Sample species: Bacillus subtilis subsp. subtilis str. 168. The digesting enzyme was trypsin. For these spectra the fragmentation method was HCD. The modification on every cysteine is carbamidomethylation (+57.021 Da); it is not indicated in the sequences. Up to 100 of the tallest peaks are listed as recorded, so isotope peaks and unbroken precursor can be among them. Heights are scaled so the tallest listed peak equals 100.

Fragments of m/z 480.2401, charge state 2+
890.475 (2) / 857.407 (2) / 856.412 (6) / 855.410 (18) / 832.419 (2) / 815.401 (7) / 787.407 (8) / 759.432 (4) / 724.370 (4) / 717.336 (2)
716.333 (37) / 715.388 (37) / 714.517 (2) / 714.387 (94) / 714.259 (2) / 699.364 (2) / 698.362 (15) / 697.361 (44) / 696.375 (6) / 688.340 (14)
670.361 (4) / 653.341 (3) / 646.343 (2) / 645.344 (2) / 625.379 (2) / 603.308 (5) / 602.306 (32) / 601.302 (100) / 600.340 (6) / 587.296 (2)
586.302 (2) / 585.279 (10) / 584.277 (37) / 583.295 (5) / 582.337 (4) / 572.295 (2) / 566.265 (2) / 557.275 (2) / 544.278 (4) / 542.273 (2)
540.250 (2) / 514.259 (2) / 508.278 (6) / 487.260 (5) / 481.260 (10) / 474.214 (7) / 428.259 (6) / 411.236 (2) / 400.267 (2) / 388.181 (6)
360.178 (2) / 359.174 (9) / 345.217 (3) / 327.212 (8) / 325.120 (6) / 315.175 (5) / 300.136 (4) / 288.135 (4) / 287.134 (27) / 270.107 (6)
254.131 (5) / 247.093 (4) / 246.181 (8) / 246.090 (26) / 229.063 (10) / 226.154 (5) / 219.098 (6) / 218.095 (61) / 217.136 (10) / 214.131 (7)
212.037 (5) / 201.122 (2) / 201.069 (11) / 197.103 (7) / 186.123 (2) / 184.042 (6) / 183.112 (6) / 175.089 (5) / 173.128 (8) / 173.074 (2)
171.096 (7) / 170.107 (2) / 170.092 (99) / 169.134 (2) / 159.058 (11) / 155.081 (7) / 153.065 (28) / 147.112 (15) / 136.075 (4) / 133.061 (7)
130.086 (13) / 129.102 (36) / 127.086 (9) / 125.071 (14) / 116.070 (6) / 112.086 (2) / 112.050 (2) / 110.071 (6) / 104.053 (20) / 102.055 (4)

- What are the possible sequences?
  NMIGRTPGN
Certainty: 99%
Runners-up: none close

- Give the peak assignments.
  133.061 y1 +N, 287.134 y3 +PG, 388.181 y4 +T, 544.278 y5 +R, 601.302 y6 +G, 714.387 y7 +I, 246.090 b2 +NM, 359.174 b3 +I, 572.295 b5 +GR, 270.107 y3-NH3, 583.295 y6-H2O, 584.277 y6-NH3, 696.375 y7-H2O, 697.361 y7-NH3, 229.063 b2-NH3, 218.095 a2, 127.086 internal PG-CO, 155.081 internal PG, 214.131 internal GR, 315.175 internal GRT, 327.212 internal IGR, 428.259 internal IGRT, 104.053 imm M, 112.086 imm R-NH3, 219.098 a2+i, 247.093 b2+i, 288.135 y3+i, 360.178 b3+i, 585.279 y6-NH3+i, 602.306 y6+i, 603.308 y6+2i, 698.362 y7-NH3+i, 699.364 y7-NH3+2i, 715.388 y7+i

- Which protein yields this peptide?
  Cell shape-determining protein MreB (mreB, Q01465), residues 53 to 61.